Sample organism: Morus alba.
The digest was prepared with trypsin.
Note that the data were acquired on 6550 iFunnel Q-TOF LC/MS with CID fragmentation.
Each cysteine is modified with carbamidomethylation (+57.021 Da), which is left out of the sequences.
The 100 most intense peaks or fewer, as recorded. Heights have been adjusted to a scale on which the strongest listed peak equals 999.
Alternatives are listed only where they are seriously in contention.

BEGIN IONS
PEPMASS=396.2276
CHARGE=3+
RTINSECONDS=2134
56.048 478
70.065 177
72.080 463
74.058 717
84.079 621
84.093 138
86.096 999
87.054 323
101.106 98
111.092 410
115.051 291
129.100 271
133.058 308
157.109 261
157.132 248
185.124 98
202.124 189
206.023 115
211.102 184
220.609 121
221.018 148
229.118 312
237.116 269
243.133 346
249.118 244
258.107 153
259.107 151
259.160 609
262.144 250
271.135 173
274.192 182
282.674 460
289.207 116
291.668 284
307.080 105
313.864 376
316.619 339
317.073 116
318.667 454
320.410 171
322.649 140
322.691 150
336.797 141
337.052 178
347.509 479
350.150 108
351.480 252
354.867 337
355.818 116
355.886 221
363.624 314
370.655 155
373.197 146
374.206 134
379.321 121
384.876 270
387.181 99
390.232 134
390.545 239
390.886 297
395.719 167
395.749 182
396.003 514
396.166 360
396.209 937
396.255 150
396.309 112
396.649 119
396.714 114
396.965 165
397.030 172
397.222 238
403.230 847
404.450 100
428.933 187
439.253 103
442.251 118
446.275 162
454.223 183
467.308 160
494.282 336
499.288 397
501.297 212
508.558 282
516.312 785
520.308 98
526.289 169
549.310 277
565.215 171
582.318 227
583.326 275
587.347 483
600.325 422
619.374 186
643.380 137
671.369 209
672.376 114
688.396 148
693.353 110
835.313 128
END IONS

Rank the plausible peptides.
KIGEATALEVR
ID confidence: 90%

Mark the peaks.
86.096 imm(L/I), 403.230 y3, 516.312 y4, 587.347 y5, 72.080 imm(V), 600.325 b6, 499.288 b5, 291.668 b6-H2O^2, 157.109 y1-H2O, 582.318 b6-H2O, 671.369 b7, 274.192 y2, 258.107 int GEA, 688.396 y6, 643.380 a7, 390.232 parent-H2O^3, 672.376 b7 isotope, 101.106 a1

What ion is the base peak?
The ion at m/z 86.096 is imm(L/I), corresponding to the immonium ion of leucine or isoleucine.

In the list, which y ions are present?
y2, y3, y4, y5 and y6.

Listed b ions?
b5, b6 and b7.

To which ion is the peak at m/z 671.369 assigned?
Peak at m/z 671.369, assigned b7: the first 7 residues (KIGEATA), charge 1+.